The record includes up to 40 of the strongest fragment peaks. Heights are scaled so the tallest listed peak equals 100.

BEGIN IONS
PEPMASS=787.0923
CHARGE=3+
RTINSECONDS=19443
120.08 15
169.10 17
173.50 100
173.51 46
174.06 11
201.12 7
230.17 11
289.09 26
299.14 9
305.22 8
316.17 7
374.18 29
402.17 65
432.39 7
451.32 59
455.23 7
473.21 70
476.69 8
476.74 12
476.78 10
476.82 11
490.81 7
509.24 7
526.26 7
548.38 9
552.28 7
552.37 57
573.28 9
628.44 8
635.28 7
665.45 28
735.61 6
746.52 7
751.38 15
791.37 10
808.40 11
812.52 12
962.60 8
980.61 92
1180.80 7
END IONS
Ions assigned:
ion	m/z
y6+	980.61
b4+	473.21
b3+	402.17
y1+	451.32
y2+	552.37
a3+	374.18
y3+	665.45
b2+	289.09
int. PA	169.10
immonium F	120.08
y4+	812.52
b1+	174.06
int. PSN	299.14
whole tag	305.22
y6-H2O+	962.60
y6++	490.81
int. PAF	316.17
Rank 1: [Acetyl]-MDLAVGPGAAGPSNVPAFLTK[TMTpro]
Assignment confidence: 0.90
Mods: acetylation on the N-terminus and a TMTpro tag on K21; Explained intensity: 61%; Bonds covered: 9 of 20; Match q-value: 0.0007; Source protein: Heat shock factor protein 1 (Hsf1, P38532); Species: Mus musculus; Stretches of unproven order: V5-V15, P16-A17

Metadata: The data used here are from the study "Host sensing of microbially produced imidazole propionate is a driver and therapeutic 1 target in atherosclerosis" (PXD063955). Source species: Mus musculus. Digestion: trypsin. The fragmentation method was HCD, and the measurements were made on Orbitrap Fusion.